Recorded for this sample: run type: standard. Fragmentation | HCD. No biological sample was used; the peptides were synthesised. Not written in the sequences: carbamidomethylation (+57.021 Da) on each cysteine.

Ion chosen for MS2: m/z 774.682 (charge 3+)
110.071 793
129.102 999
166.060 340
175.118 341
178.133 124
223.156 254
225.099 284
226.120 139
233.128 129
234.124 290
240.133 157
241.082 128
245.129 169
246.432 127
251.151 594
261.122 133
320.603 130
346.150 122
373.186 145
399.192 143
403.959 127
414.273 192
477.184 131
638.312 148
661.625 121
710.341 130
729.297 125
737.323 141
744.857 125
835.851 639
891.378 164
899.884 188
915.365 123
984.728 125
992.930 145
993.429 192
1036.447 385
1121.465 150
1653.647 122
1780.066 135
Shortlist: {"LHSGEKPFQCPQCDRCFR": "90%"}
Mods: only the fixed ones | Calculated monoisotopic mass: 2321.0252 Da | Neutral mass: 2321.024 Da | Residues whose order the peaks leave open: L1-H2, G4-K6, P7-D14, R15-F17
Peak annotations: 175.118 is y(1), 638.312 is y(4), 835.851 is y(12) 2+, 992.930 is y(15) 2+, 1036.447 is y(16) 2+, 251.151 is b(2), 1121.465 is y(8)-NH3, 891.378 is y(13)-NH3 2+, 223.156 is a(2), 225.099 is internal HS, 226.120 is internal PQ, 245.129 is internal PF, 373.186 is internal PFQ, 110.071 is immonium H, 993.429 is y(15) 2+ isotope